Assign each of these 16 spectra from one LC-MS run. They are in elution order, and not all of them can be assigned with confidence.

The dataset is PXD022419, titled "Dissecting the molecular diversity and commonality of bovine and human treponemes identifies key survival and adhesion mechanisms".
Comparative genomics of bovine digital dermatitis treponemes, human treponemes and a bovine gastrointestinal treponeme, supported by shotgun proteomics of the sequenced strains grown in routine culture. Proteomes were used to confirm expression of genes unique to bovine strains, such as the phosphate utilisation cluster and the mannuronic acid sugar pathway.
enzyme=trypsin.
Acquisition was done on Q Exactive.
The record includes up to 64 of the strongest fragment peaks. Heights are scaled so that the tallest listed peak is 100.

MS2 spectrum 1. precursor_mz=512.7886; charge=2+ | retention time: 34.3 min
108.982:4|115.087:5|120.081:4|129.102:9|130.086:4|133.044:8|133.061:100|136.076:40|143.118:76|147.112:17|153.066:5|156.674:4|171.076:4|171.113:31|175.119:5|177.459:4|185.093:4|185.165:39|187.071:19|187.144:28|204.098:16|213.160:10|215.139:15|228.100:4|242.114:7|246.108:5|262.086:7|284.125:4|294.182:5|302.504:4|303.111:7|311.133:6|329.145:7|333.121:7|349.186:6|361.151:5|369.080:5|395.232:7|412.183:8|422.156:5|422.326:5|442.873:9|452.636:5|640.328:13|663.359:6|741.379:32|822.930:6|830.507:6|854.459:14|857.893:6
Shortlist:
* AVITGSTTFK (very strong)
Calculated monoisotopic mass: 1023.5601 Da
Explained intensity: 34%
Source protein: Cadherin-like beta-sandwich-like domain-containing protein (HMPREF9195_01544, A0AA87TEJ3)
Residues: 720-729
Observed mass: 1023.563 Da
What each peak is:
120.08,Imm-F
129.10,y1-H2O
130.09,y1-NH3
143.12,a2
147.11,y1
171.11,b2
228.10,int TGS-H2O
246.11,int TGS
294.18,y2
395.23,y3
640.33,y6
741.38,y7
854.46,y8

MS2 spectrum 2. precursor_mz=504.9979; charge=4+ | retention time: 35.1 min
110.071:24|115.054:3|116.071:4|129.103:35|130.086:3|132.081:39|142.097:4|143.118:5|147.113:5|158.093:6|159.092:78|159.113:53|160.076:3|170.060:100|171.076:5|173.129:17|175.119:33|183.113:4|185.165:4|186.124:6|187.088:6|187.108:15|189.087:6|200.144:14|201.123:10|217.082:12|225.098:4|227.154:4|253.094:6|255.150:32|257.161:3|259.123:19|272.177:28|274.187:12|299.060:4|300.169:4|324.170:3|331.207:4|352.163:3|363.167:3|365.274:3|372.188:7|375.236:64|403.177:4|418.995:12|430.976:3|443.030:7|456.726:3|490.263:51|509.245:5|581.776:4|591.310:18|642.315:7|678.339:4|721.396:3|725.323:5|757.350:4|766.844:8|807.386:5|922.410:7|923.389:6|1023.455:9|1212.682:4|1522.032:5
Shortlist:
* WLSVAGKDHTDESTDTVR (very strong)
Calculated monoisotopic mass: 2015.9548 Da
Explained intensity: 57%
Source protein: BIG2 domain-containing protein (HMPREF9195_00010, A0AA87TFW0)
Residues: 425-442
Observed mass: 2015.962 Da
What each peak is:
110.07,Imm-H
158.09,y1-NH3
159.09,Imm-W
159.11,int SV-CO
171.08,int ST-H2O
173.13,int LS-CO
175.12,y1
183.11,int LS-H2O
186.12,int GK
187.11,int SV
189.09,int ST
201.12,int LS
217.08,int TD
225.10,int DH-CO
253.09,int DH
257.16,y2-NH3
272.18,a2
274.19,y2
300.17,b2
372.19,int AGKD
375.24,y3
490.26,y4
591.31,y5
678.34,y6
757.35,y14-H2O 2+
807.39,y7
922.41,y8
1023.46,y9

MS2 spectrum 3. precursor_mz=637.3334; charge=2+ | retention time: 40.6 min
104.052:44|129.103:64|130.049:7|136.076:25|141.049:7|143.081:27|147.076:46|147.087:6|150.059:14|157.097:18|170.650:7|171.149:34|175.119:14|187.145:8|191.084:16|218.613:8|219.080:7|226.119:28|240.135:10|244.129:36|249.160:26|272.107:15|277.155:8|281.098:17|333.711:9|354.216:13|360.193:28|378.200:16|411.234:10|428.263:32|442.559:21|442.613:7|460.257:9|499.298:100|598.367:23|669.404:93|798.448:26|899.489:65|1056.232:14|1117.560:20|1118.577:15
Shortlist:
* GVSMTEAVAGPVR (very strong)
Calculated monoisotopic mass: 1272.6496 Da
Explained intensity: 61%
Source protein: Zinc metalloprotease (HMPREF9195_01896, A0AA87NKX8)
Residues: 341-353
Observed mass: 1272.652 Da
What each peak is:
104.05,Imm-M
129.10,a2
157.10,b2
175.12,y1
191.08,int SM-CO
219.08,int SM
226.12,b3-H2O
244.13,b3
354.22,y3-NH3
411.23,y4-NH3
428.26,y4
499.30,y5
598.37,y6
669.40,y7
798.45,y8
899.49,y9
1117.56,y11

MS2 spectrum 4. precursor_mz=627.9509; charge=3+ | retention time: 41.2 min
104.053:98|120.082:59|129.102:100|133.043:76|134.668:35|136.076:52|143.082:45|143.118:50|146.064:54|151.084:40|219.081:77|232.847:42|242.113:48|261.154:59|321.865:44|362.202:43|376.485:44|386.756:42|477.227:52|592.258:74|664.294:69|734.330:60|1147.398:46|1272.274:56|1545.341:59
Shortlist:
* MSGSPSGLC(+57.02)TGLAADDTNK (strong)
Calculated monoisotopic mass: 1880.8244 Da
Explained intensity: 48%
Source protein: Lipoprotein (HMPREF9195_00934, A0AA87NRF3)
Residues: 76-94
Observed mass: 1880.831 Da
What each peak is:
104.05,Imm-M
129.10,y1-H2O
133.04,Imm-C(cam)
219.08,b2
242.11,int GSP
261.15,y2
362.20,y3
477.23,y4
592.26,y5
734.33,y7

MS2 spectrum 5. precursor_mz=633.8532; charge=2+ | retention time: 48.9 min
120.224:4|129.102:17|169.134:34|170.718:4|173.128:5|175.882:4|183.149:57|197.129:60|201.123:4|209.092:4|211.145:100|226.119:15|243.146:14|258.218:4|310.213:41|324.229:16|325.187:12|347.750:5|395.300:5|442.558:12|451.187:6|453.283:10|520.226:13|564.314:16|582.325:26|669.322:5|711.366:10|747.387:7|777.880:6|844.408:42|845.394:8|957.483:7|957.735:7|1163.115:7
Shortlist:
* VPLIPLNKEED (strong)
Calculated monoisotopic mass: 1265.6867 Da
Explained intensity: 46%
Source protein: Uncharacterized protein (HMPREF9195_01401, A0AA87TEQ8)
Residues: 197-207
Observed mass: 1265.692 Da
What each peak is:
169.13,a2
197.13,b2
310.21,b3
324.23,int PLI
325.19,int PLN
453.28,int PLNK
520.23,y4
582.33,int PLNKE
711.37,int PLNKEE
844.41,y7
957.48,y8

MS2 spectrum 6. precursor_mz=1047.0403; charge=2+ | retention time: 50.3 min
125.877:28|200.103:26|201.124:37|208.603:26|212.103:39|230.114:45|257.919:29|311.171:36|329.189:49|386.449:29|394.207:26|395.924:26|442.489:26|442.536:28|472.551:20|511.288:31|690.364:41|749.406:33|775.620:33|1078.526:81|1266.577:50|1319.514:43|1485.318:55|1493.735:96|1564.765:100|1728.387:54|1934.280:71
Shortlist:
* QTVTVAGAVTSPGAYPYTPGR (strong)
Calculated monoisotopic mass: 2092.0589 Da
Explained intensity: 50%
Source protein: Soluble ligand binding domain-containing protein (HMPREF9195_00262, A0AA87NN48)
Residues: 414-434
Observed mass: 2092.066 Da
What each peak is:
200.10,int AGA
201.12,int TV
212.10,b2-H2O
230.11,b2
311.17,b3-H2O
329.19,y3
511.29,b5-H2O
690.36,y6
1078.53,y10
1493.74,y15
1564.77,y16

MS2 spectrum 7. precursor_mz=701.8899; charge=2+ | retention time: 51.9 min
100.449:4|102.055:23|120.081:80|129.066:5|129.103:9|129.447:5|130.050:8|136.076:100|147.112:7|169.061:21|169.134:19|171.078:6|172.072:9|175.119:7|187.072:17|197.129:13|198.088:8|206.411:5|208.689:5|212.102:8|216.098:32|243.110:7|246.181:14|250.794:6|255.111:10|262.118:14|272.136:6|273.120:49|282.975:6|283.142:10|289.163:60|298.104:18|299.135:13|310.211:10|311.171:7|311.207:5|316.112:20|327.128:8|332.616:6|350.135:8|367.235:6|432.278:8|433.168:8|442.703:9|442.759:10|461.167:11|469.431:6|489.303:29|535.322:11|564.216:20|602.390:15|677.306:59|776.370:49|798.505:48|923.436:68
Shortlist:
* TNGAFNPVIGSVVK (very strong)
Calculated monoisotopic mass: 1401.7616 Da
Explained intensity: 34%
Source protein: FAD:protein FMN transferase (HMPREF9195_02375, A0AA87NNT7)
Residues: 99-112
Observed mass: 1401.765 Da
What each peak is:
120.08,Imm-F
129.10,y1-H2O
147.11,y1
198.09,b2-H2O
216.10,b2
243.11,int NGA
246.18,y2
255.11,b3-H2O
273.12,b3
310.21,int PVI
311.17,int NPV
327.13,b4-NH3
367.24,int PVIG
432.28,y4
489.30,y5
602.39,y6
798.51,y8
Apparently also in the isolation window: EGEYFVLC(+57.02)DNR/2 at m/z 701.31, with y1 175.12, b2 187.07, y2 289.16, b3 316.11, y4 564.22, y5 677.31, y6 776.37, y7 923.44

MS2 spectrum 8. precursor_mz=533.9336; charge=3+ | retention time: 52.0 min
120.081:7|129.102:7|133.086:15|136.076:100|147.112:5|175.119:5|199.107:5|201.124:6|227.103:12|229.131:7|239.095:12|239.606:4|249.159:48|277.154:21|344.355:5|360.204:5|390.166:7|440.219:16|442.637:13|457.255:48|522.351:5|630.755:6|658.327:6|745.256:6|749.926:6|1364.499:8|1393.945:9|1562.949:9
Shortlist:
* YIYIPEYSNPANR (very strong)
Calculated monoisotopic mass: 1598.7729 Da
Explained intensity: 69%
Source protein: Ig-like domain-containing protein (HMPREF9195_01375, A0AA87TGB8)
Residues: 1550-1562
Observed mass: 1598.779 Da
What each peak is:
136.08,Imm-Y
175.12,y1
199.11,int PE-CO
227.10,int PE
229.13,y4 2+
249.16,a2
277.15,b2
360.20,y3
390.17,int PEY
440.22,b3
457.26,y4
658.33,y6

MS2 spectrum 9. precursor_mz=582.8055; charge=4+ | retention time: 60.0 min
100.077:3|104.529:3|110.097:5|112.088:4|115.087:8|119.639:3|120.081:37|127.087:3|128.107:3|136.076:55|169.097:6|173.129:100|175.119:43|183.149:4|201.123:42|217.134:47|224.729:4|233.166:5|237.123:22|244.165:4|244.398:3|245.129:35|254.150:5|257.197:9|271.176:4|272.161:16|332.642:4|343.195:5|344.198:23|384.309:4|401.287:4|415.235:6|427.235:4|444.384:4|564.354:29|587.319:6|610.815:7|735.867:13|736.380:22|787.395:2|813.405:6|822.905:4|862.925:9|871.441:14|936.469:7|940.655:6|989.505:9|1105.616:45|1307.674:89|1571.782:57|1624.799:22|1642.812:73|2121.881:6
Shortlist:
* TVAAPFVATYSDVNRGDYLIR (very strong)
Calculated monoisotopic mass: 2327.1910 Da
Explained intensity: 86%
Source protein: S-adenosyl-l-methionine hydroxide adenosyltransferase C-terminal domain-containing protein (HMPREF9195_00383, A0AA87TH62)
Residues: 80-100
Observed mass: 2327.193 Da
What each peak is:
112.09,Imm-R-NH3
120.08,Imm-F
136.08,Imm-Y
169.10,int AP
173.13,a2
175.12,y1
201.12,b2
217.13,int PF-CO
244.17,a3
245.13,int PF
254.15,b3-H2O
271.18,y2-NH3
272.16,b3
343.20,b4
344.20,int PFV
401.29,y3
415.24,int APFV
564.35,y4
587.32,b6
610.82,y10 2+
735.87,y12 2+
813.41,y14-NH3 2+
862.93,y15-NH3 2+
871.44,y15 2+
936.47,y16-NH3 2+
989.51,y8-NH3
1105.62,y9
1307.67,y11
1571.78,y13
1624.80,y14-H2O
1642.81,y14

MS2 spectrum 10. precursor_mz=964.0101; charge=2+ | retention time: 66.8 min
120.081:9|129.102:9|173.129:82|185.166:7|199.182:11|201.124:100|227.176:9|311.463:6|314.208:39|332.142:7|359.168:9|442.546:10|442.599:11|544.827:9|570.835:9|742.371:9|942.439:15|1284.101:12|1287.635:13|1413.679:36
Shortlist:
* TVILSPFNIAETETTYK (strong)
Calculated monoisotopic mass: 1925.9986 Da
Explained intensity: 77%
Source protein: Sulfatase-modifying factor enzyme-like domain-containing protein (HMPREF9195_00570, A0AA87TFT5)
Residues: 388-404
Observed mass: 1926.006 Da
What each peak is:
120.08,Imm-F
129.10,y1-H2O
173.13,a2
199.18,int IL-CO
201.12,b2
227.18,int IL
314.21,b3
742.37,y6
942.44,y8
1413.68,y12

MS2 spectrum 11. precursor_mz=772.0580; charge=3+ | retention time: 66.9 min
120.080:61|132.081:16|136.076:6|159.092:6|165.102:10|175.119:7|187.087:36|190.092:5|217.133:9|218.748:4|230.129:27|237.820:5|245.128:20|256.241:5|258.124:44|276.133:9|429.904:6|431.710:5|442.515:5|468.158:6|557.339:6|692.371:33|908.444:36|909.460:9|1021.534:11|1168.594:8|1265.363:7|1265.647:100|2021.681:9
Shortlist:
* AWFQSALSGTPFISEPYKER (strong)
Calculated monoisotopic mass: 2313.1430 Da
Explained intensity: 74%
Source protein: Methyl-accepting chemotaxis protein (HMPREF9195_01424, A0AA87NLM5)
Residues: 130-149
Observed mass: 2313.152 Da
What each peak is:
120.08,Imm-F
136.08,Imm-Y
159.09,Imm-W
175.12,y1
217.13,int PF-CO
230.13,a2
245.13,int PF
258.12,b2
276.13,int FQ
692.37,y5
908.44,y7
1021.53,y8
1168.59,y9
1265.65,y10

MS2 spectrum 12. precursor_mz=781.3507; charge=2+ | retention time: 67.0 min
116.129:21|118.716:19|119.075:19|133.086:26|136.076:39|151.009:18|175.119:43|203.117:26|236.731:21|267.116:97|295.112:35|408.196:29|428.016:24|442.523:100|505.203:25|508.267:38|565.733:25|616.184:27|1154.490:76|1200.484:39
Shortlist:
* M(+15.99)FLTMGQNDWFR (strong)
Calculated monoisotopic mass: 1560.6854 Da
Explained intensity: 33%
Source protein: Diadenylate cyclase (dacA, A0AA87NPT6)
Residues: 91-102
Observed mass: 1560.687 Da
What each peak is:
175.12,y1
267.12,a2
295.11,b2
408.20,b3
508.27,y3

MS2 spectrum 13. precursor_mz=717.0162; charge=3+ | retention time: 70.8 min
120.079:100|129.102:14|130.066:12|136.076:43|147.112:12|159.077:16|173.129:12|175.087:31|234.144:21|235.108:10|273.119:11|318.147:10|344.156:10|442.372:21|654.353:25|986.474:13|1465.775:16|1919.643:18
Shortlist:
* TGNAPYGAVTVMDFAGSYISK (strong)
Calculated monoisotopic mass: 2148.0198 Da
Explained intensity: 60%
Source protein: SCP domain-containing protein (HMPREF9195_00372, A0AA87NRP1)
Residues: 201-221
Observed mass: 2148.027 Da
What each peak is:
120.08,Imm-F
129.10,y1-H2O
136.08,Imm-Y
147.11,y1
159.08,b2
234.14,y2
273.12,b3
318.15,int PYG
344.16,b4

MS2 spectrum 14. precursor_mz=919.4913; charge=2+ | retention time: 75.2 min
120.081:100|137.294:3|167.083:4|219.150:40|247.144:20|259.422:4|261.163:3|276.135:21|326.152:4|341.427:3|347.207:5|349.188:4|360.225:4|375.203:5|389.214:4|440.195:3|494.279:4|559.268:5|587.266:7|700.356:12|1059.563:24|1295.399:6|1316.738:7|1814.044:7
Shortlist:
* FVAGFIGSPPMNFLNVK (strong)
Calculated monoisotopic mass: 1836.9597 Da
Explained intensity: 78%
Source protein: ABC transporter domain-containing protein (HMPREF9195_02272, A0AA87NKU6)
Residues: 230-246
Observed mass: 1836.968 Da
What each peak is:
120.08,Imm-F
219.15,a2
247.14,b2
276.14,int AGF
326.15,int PPM
347.21,a4
360.23,y3
375.20,b4
440.20,int PPMN
587.27,int PPMNF
1059.56,y9

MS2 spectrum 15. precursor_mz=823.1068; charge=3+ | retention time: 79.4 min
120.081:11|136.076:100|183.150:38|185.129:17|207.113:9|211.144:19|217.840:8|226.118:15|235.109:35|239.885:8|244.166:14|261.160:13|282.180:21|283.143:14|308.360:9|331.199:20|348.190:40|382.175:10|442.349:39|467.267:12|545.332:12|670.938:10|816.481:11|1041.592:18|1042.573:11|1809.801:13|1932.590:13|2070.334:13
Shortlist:
* LAYFIPLAYMENPQATVTLSPK (strong)
Calculated monoisotopic mass: 2466.2869 Da
Explained intensity: 73%
Source protein: DUF5723 domain-containing protein (HMPREF9195_00889, A0AA87NN80)
Residues: 285-306
Observed mass: 2466.299 Da
What each peak is:
120.08,Imm-F
136.08,Imm-Y
183.15,int IP-CO
185.13,b2
207.11,int AY-CO
211.14,int IP
226.12,int PQ
235.11,int AY
244.17,y2
261.16,int FI
282.18,int PLA
331.20,y3
348.19,b3
382.18,int AYF
545.33,y5
816.48,y8
1041.59,y10

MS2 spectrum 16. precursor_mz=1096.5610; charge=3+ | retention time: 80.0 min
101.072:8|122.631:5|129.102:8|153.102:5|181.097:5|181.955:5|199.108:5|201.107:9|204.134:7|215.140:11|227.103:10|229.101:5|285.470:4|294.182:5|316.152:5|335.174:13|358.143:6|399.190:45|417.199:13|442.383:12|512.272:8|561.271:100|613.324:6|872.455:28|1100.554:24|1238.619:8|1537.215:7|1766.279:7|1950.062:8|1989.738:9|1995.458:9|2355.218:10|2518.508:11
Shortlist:
* SDITITDPLSQGILAQAQYATPMPTIPEMGK (weak)
Observed mass: 3286.661 Da
What each peak is:
101.07,Imm-Q
129.10,y1-H2O
181.10,int TP-H2O
199.11,int TP
201.11,int PM-CO
204.13,y2
215.14,int IT
227.10,int PE
229.10,int PM
316.15,b3
335.17,y3
358.14,int PEM
399.19,b4-H2O
417.20,b4
512.27,b5-H2O
561.27,y5
613.32,b6-H2O
872.46,y8
1100.55,y10